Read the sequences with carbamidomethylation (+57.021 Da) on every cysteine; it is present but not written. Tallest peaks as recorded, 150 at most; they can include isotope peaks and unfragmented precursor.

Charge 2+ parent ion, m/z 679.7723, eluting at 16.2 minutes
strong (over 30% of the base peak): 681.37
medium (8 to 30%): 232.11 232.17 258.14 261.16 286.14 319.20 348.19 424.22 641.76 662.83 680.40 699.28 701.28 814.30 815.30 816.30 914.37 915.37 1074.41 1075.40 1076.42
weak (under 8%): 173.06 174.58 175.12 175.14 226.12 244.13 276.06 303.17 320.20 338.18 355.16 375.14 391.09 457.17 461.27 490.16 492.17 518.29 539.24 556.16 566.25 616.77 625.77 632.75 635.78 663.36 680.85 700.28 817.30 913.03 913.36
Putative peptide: DGLCVDCDYNK
Confidence: firm, 99%
Elemental formula: C54H83N15O22S2
Calculated mass: 1357.5279 Da
Explained intensity: 19%
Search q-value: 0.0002
Protein: Lipase I (LIPI, M3YGZ2)
Protein positions: 281-291
Stretches of unproven order: D1-G2, N10-K11
Fragment ions: 814.30 is y6 | 286.14 is b3 | 261.16 is y2 | 424.22 is y3 | 258.14 is a3 | 699.28 is y5 | 700.28 is y5 isotope | 391.09 is internal-DCD | 375.14 is internal-CVD | 539.24 is y4 | 913.36 is y7 | 173.06 is b2 | 244.13 is y2-NH3

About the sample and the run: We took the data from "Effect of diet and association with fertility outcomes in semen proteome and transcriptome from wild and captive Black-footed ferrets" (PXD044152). Source organism: Mustela nigripes. Sample details: material: semen (pooled by diet group); method: C18 nanoLC 60 min, Orbitrap Exploris 480, data-dependent acquisition. Enzyme used for proteolysis: trypsin.